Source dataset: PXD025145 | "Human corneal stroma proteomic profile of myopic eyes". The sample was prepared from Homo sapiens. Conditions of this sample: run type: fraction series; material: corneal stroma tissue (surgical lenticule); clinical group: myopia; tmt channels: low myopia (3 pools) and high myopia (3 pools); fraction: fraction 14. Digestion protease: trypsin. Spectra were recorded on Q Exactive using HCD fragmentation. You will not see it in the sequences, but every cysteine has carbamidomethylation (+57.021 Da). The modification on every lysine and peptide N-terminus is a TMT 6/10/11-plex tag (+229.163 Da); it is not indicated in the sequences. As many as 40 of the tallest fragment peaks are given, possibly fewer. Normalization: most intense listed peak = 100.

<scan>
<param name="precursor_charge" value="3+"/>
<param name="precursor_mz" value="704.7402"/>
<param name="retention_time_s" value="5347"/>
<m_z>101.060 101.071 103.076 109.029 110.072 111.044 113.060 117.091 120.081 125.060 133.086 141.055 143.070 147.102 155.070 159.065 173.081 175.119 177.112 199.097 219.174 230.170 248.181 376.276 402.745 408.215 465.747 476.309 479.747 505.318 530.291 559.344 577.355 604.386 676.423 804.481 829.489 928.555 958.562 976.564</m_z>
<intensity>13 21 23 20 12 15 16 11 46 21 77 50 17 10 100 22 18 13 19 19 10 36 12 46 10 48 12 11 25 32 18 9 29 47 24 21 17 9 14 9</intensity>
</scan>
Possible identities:
1) FVTVQATFGTQVVEK (confidence 99%)
Calculated mass: 2111.2032 Da
Mass error: -2.1 ppm
Intensity explained: 35%
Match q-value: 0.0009
Species: Homo sapiens
Measured neutral mass: 2111.199 Da
Identified fragments: Imm-Q (101.07), Imm-F (120.08), tag ion (230.17), y1 (376.28), b2 (476.31), y2 (505.32), b3-H2O (559.34), b3 (577.36), y3 (604.39), b4 (676.42), b5 (804.48), b7-H2O (958.56), b7 (976.56)